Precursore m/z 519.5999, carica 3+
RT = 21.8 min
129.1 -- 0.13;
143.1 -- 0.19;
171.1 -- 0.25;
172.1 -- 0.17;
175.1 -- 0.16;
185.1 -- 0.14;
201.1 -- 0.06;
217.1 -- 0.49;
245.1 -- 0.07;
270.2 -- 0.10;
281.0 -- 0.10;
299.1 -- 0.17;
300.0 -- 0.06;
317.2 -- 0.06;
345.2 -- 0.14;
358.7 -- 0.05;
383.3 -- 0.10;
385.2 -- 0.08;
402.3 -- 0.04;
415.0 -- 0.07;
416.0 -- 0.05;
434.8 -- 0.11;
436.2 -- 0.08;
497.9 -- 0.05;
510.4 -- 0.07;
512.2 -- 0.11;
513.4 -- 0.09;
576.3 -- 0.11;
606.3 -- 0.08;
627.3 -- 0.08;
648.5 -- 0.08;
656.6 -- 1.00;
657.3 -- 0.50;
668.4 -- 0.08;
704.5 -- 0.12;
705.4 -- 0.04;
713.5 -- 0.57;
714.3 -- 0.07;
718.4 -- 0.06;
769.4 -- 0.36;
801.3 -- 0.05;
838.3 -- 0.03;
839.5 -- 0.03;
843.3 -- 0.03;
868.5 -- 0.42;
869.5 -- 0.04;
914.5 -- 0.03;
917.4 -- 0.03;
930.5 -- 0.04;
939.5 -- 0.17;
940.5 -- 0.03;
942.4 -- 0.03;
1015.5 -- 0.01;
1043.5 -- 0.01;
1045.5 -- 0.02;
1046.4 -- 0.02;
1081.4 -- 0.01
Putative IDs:
  MLTIRVTDDEHAR 0.99
Elemental formula: C64H109N21O22S | Monoisotopic mass: 1555.7777 Da | Error: +0.1 ppm | Intensity explained: 40% | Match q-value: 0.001
Fragment ions: y1 +R at 175.1; y3 +HA at 383.3; y4 +E at 512.2; y5 +D at 627.3; y7 +TD at 843.3; y8 +V at 942.4; y10++ +IR at 606.3; y12++ +LT at 713.5; b2 +ML at 245.1; b8 at 930.5; b9 +D at 1045.5; y12-H2O++ at 704.5; a2 at 217.1; b11++ or y11++ at 656.6

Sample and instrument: The protease used was trypsin. Fragment spectra were generated by HCD and measured on Orbitrap Fusion. MS2 resolution: low (0.5 m/z tolerance).